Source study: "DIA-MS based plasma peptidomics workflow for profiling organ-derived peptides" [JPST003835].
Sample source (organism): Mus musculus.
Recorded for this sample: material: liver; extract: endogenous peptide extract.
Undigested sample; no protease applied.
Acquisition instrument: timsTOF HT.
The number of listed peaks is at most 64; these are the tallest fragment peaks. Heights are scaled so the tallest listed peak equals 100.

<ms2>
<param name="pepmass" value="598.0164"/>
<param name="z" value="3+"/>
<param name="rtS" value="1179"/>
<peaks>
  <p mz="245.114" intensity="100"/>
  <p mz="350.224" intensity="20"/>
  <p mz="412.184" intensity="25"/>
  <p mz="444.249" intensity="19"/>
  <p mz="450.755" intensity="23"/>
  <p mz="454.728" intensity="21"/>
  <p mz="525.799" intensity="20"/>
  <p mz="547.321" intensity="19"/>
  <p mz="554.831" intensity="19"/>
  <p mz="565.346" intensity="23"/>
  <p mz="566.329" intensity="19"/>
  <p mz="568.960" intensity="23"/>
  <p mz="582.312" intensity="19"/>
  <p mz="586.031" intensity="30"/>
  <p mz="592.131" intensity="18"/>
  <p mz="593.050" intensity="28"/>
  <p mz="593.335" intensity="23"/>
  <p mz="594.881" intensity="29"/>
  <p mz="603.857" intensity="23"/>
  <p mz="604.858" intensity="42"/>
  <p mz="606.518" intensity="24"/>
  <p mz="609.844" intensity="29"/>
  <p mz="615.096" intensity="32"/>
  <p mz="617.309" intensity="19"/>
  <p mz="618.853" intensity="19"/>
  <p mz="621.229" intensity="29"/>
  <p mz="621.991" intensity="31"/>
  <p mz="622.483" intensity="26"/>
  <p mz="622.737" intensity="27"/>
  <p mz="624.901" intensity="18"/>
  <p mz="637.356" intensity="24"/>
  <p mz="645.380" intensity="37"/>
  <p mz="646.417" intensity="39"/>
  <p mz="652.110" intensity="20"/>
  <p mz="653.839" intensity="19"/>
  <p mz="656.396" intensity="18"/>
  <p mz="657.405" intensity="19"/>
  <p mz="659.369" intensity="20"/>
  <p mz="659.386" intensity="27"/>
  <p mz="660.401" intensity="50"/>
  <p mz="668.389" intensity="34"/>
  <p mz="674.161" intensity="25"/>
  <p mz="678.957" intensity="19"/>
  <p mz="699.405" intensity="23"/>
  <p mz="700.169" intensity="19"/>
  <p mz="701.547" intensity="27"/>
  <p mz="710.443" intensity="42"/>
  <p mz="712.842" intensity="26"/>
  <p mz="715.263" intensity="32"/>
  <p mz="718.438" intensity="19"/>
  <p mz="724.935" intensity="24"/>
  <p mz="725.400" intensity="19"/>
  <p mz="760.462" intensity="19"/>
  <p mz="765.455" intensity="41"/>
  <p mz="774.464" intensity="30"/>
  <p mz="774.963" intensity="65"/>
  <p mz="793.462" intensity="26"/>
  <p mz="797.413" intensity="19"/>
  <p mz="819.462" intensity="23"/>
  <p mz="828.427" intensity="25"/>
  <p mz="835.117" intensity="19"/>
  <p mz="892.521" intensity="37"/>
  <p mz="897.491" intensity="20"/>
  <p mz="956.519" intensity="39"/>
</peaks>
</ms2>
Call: LVHKDTVVKSVIVEPE
Certainty: good, 90%
Explained intensity: 24%
Cleavages seen: 7 of 15
Protein match: Pregnancy zone protein (Pzp, Q61838)
Protein positions: 905-920
Order not fixed by the main ion series: L1-H3, K4-D5, T6-V7, K9-V11, V13-E14, P15-E16
Interpreted peaks: 245.114 -> y2, 350.224 -> b3, 444.249 -> int. KDTV, 450.755 -> y8++, 565.346 -> a5, 593.335 -> b5, 603.857 -> b11++, 660.401 -> b12++, 765.455 -> b14-H2O++, 774.464 -> b14++, 793.462 -> b7, 892.521 -> b8